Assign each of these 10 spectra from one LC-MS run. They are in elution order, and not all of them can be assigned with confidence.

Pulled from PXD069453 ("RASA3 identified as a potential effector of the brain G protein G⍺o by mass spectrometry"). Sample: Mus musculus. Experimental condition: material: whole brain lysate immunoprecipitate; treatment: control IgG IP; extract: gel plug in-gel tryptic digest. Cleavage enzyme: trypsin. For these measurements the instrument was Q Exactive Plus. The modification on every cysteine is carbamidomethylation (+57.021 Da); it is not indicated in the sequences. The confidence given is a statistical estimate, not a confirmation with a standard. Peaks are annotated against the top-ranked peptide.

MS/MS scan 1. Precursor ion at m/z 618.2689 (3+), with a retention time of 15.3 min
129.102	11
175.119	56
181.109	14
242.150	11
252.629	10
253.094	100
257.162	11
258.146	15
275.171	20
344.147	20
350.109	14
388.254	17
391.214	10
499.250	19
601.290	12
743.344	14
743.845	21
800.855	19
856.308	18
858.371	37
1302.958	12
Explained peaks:
- y1, 175.119
- y7^2, 391.214
- y9^2, 499.250
- y14^2, 743.344
- y15^2, 800.855
- y16^2, 858.371
- b2, 253.094
- b8, 856.308
- b3-18, 350.109
- y14^2 iso1, 743.845
Sequences that fit:
1) HDDGTQSDSENAGAHRR, 0.90

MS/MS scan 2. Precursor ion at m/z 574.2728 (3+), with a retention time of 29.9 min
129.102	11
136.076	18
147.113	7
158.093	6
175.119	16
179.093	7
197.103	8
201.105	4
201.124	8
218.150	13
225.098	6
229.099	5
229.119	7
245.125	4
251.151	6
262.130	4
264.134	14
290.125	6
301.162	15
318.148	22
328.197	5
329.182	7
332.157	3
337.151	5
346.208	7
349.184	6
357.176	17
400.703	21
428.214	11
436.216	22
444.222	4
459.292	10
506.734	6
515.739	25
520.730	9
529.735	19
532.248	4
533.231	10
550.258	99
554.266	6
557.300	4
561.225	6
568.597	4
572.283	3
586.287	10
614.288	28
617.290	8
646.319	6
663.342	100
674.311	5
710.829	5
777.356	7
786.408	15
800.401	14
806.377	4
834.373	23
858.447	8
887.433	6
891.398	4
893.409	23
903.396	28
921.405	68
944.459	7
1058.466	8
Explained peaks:
- y1, 175.119
- y3, 349.184
- y4, 436.216
- y5, 550.258
- y6, 663.342
- y7, 800.401
- y7^2, 400.703
- y8, 887.433
- y8^2, 444.222
- y9, 944.459
- y10^2, 554.266
- y13^2, 710.829
- b3, 301.162
- b6, 614.288
- b7, 777.356
- b8, 834.373
- b9, 921.405
- b10, 1058.466
- b10^2, 529.735
- y1-17, 158.093
- y2-17, 245.125
- y3-17, 332.157
- y5-18, 532.248
- y5-17, 533.231
- y6-17, 646.319
- b9-18, 903.396
- b10-18^2, 520.730
- a8, 806.377
- a9, 893.409
- precursor-17^3, 568.597
- internal SH-28, 197.103
- internal SH, 225.098
- internal HL, 251.151
- imm Y, 136.076
Sequences that fit:
1) SGRPSEYGSHLNSSSR, 0.99

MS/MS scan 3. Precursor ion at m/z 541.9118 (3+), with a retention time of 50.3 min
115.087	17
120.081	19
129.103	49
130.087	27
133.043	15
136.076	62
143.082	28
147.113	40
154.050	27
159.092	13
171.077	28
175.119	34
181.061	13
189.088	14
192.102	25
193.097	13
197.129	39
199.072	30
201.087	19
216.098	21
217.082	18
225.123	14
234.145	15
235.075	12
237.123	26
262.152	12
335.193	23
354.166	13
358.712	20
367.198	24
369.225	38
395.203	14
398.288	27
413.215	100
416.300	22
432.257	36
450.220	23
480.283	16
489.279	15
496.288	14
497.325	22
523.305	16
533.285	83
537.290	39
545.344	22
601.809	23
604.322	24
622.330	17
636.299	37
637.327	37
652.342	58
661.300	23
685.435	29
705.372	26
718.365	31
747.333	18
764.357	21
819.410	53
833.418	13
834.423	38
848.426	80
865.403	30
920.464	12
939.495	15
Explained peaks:
- y1, 147.113
- y2, 234.145
- y3, 335.193
- y4, 450.220
- y5, 636.299
- y6, 764.357
- y1-18, 129.103
- y1-17, 130.087
- y6-17, 747.333
Sequences that fit:
1) VSEEAESQQWDTSK, 0.90

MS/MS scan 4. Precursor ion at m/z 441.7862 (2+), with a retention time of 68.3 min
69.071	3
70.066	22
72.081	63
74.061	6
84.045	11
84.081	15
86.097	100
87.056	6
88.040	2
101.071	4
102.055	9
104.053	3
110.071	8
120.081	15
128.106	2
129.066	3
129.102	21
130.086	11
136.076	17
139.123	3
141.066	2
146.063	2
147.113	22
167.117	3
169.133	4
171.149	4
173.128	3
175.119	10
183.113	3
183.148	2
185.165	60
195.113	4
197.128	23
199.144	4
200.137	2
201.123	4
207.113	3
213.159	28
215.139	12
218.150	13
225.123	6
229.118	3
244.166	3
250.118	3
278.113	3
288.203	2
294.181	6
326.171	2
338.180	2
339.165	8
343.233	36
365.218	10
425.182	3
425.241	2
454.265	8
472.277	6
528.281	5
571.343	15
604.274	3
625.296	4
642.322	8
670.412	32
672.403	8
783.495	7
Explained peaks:
- y1, 147.113
- y3, 343.233
- y4, 472.277
- y5, 571.343
- y6, 670.412
- y7, 783.495
- b2, 213.159
- y1-18, 129.102
- y1-17, 130.086
- y4-18, 454.265
- a2, 185.165
- internal PV-28, 169.133
- internal VV-28, 171.149
- internal PV, 197.128
- internal VV, 199.144
- internal VE-28, 201.123
- internal VE, 229.118
- internal VEP, 326.171
- internal VVEP, 425.241
- imm P, 70.066
- imm V, 72.081
- imm E-18, 84.045
- imm K-17, 84.081
- imm L/I, 86.097
- imm E, 102.055
Sequences that fit:
1) VLVVEPVK, 0.99

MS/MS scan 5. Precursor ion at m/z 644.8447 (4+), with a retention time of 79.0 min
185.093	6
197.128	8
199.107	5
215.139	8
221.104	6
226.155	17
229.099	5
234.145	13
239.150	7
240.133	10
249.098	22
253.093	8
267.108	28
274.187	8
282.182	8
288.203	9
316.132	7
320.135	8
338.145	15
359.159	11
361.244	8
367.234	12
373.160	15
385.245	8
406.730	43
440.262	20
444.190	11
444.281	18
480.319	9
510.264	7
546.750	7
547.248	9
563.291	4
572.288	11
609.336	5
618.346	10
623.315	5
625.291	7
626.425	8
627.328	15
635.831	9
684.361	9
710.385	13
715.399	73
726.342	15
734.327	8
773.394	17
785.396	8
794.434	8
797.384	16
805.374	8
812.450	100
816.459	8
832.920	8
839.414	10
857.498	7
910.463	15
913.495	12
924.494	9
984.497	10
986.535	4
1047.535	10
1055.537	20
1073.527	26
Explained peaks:
- y2, 234.145
- y4, 444.281
- y6, 618.346
- y7, 715.399
- y8, 812.450
- y8^2, 406.730
- y9, 913.495
- b2, 229.099
- b3, 316.132
- b9, 984.497
- b10, 1055.537
- y8-18, 794.434
- internal PAL, 282.182
- internal PSMQ, 444.190
- internal PSMQK, 572.288
- internal PKPASQ, 609.336
Sequences that fit:
1) MPSMQKPALAPKPASQTPPSSPLSK, 0.90
Probably mixed in: HEM(ox)PPHIYAITDTAYR/3 at m/z 644.31, with b2 267.108, y4 510.264, y5 625.291, y6 726.342, y8 910.463, y9 1073.527

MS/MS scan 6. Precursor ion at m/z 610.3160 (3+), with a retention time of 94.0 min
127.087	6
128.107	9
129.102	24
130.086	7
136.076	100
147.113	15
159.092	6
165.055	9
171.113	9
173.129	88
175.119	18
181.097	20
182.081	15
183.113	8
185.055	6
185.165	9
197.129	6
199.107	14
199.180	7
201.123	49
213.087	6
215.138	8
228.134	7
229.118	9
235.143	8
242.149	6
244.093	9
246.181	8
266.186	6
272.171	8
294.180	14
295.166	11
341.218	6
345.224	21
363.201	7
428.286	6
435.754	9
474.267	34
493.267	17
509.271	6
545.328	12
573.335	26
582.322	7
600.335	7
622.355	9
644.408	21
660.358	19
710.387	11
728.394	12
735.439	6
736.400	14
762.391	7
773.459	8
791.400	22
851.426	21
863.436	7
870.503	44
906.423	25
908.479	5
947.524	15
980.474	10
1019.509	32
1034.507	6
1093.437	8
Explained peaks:
- y1, 175.119
- y6, 644.408
- y8, 870.503
- y8^2, 435.754
- y14^3, 509.271
Sequences that fit:
1) AMTM(ox)PPVSQPEGSIVLR, 0.55
2) AM(ox)TMPPVSQPEGSIVLR, 0.35
Too few site-determining ions to place the modification firmly.

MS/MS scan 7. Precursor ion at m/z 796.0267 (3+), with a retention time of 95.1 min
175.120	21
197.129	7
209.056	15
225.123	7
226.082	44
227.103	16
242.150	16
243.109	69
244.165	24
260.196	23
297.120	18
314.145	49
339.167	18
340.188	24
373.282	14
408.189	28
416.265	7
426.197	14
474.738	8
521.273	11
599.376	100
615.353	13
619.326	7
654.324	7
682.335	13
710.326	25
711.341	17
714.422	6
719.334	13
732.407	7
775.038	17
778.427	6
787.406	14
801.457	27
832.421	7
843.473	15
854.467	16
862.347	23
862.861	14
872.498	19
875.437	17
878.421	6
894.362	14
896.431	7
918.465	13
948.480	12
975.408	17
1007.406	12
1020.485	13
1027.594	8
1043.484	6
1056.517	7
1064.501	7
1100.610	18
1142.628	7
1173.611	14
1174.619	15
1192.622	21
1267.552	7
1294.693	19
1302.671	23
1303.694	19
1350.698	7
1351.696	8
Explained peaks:
- y2, 260.196
- y3, 373.282
- y5, 599.376
- y8, 918.465
- b2, 225.123
- b3, 339.167
- b4, 426.197
- b6, 710.326
- b8, 896.431
- b15^2, 894.362
- b17^2, 1007.406
- y8-64, 854.467
- b4-18, 408.189
- b8-18, 878.421
- b11-64, 1267.552
- a2, 197.129
- a6, 682.335
- internal PEL, 340.188
Sequences that fit:
1) (pyro)-QLNSFHSVM(ox)CQHGM(ox)DPELIK, 0.90

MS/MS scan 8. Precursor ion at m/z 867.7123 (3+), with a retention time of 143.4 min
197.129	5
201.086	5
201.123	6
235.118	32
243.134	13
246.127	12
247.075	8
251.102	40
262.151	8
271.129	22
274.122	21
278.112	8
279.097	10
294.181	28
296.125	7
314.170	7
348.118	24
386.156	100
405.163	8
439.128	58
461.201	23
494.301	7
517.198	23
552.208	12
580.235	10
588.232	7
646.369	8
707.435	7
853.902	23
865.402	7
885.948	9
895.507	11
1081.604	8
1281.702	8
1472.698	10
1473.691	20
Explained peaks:
- y2, 294.181
- y4, 494.301
- y13, 1472.698
- y15^2, 853.902
- b2, 279.097
- b3, 439.128
- b4, 552.208
- a2, 251.102
- internal CLM, 405.163
- internal PHSEE, 580.235
Sequences that fit:
1) DYCLMPDPHSEEGAQDYVSLFK, 0.90

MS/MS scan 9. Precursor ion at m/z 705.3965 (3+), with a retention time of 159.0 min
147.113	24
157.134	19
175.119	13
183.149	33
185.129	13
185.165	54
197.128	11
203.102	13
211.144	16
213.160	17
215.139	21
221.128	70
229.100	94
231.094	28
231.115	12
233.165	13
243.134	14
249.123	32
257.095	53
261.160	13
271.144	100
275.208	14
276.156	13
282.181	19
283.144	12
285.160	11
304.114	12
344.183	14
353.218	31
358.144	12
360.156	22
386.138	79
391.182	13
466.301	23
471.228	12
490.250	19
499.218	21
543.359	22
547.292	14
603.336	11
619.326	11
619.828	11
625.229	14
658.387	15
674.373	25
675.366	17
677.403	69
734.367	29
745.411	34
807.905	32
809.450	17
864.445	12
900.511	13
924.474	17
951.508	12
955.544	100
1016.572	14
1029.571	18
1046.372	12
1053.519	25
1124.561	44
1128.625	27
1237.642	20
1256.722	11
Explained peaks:
- y1, 175.119
- y5, 543.359
- y6, 658.387
- y8, 900.511
- y10, 1128.625
- y11, 1256.722
- y17^2, 951.508
- b2, 213.160
- b3-18, 282.181
- a2, 185.165
Sequences that fit:
1) LVSDTITQKVEEIDAAILR, 0.90

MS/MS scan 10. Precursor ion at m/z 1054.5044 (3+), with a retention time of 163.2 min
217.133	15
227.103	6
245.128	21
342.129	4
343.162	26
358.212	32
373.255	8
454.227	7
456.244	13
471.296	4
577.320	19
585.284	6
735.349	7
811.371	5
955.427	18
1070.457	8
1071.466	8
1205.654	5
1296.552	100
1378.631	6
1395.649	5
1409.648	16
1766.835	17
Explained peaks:
- y3, 373.255
- y6, 735.349
- y8, 955.427
- y9, 1070.457
- y11, 1296.552
- y12, 1409.648
- y15, 1766.835
- b3, 343.162
- b4, 456.244
- b5, 585.284
- b12, 1395.649
- b12-17, 1378.631
- internal PF-28, 217.133
- internal PE, 227.103
- internal PF, 245.128
- internal EDP, 342.129
- internal LPF, 358.212
- internal PDLQ, 454.227
- internal LPFL, 471.296
- y9 iso1, 1071.466
Sequences that fit:
1) DVQLEEDPDLQLPFLLPEDGYSCDVVR, 0.90